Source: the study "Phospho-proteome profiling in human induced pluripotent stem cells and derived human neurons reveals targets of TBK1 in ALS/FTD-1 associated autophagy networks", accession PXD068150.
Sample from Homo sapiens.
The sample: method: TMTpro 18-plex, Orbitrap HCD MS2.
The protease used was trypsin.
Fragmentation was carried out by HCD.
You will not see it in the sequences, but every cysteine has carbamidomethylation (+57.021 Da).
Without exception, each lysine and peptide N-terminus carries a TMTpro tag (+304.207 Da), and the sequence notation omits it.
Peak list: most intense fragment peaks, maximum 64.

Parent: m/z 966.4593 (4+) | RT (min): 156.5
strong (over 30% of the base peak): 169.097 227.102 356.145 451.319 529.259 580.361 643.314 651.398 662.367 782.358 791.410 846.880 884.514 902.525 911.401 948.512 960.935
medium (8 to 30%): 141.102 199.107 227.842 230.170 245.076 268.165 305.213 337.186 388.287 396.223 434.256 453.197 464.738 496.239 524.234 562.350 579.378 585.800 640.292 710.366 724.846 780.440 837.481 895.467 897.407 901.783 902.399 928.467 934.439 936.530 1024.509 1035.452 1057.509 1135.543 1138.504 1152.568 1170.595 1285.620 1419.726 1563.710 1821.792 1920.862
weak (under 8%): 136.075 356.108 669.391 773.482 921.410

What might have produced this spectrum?
ELDEHELDYDEEVPEEPAPAVQEDEAEK [99%]

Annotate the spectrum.
Y immonium (136.075), PA-CO internal (141.102), PA internal (169.097), PE-CO internal (199.107), PE internal (227.102), DE internal (245.076), PAV internal (268.165), tag ion (305.213), PAPA internal (337.186), PEE internal (356.145), PAVQ internal (396.223), b1 (434.256), y1 (451.319), PEEP internal (453.197), b5^2 (464.738), PEEPA internal (524.234), b6^2 (529.259), y2-H2O (562.350), y2 (580.361), b7^2 (585.800), PAVQED internal (640.292), b8^2 (643.314), y3 (651.398), b3 (662.367), y10^2 (710.366), b9^2 (724.846), y4 (780.440), b10^2 (782.358), b4 (791.410), b11^2 (846.880), y5 (895.467), b12-H2O^2 (902.399), b12^2 (911.401), b5 (928.467), b13^2 (960.935), y6 (1024.509), b6 (1057.509), y7-NH3 (1135.543), b16^2 (1138.504), y7 (1152.568), b7 (1170.595), b8 (1285.620), y10 (1419.726), b10 (1563.710), b12 (1821.792), b13 (1920.862)

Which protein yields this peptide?
Zinc finger CCCH domain-containing protein 18 (ZC3H18, Q86VM9), residues 122 to 149.

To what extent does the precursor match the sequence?
Calc. m/z 966.4595, error -0.2 ppm.

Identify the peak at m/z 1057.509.
m/z 1057.509 is assigned as b6, that is, the first 6 residues (ELDEHE), charge 1+.